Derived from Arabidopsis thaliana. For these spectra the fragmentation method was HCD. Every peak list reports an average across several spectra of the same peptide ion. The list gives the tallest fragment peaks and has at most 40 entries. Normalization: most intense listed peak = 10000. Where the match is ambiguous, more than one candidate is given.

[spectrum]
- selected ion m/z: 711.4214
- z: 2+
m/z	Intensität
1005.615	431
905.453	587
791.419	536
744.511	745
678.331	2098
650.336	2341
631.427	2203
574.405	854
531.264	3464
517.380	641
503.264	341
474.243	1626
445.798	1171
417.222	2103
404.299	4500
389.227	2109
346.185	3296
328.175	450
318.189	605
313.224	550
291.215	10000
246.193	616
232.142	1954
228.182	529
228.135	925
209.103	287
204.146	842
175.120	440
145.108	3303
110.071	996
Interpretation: [+144.1021]-SNAGGFLGGLIK[+144.1021] (99%)
Modifications: an iTRAQ 4-plex tag on the N-terminus and an iTRAQ 4-plex tag on K12; Theoretical neutral mass: 1420.8282 Da; Share of listed intensity explained: 91%; Backbone bonds with an ion: 11 of 11; Source protein: Phospholipid hydroperoxide glutathione peroxidase 1, chloroplastic (GPX1, P52032); Position in protein: 188-199; Taxon: Arabidopsis thaliana
Annotation: 291.22: y1, 404.30: y2, 531.26: b5, 145.11: cleaved tag, 346.19: b2, 650.34: a6, 631.43: y5, 389.23: a3, 417.22: b3, 678.33: b6, 232.14: b1, 474.24: b4, 228.14: internal-LGG, 574.41: y4, 204.15: a1, 744.51: y6, 517.38: y3, 318.19: a2, 905.45: b9, 791.42: b7, 328.18: b2-H2O, 1005.62: y9, 503.26: a5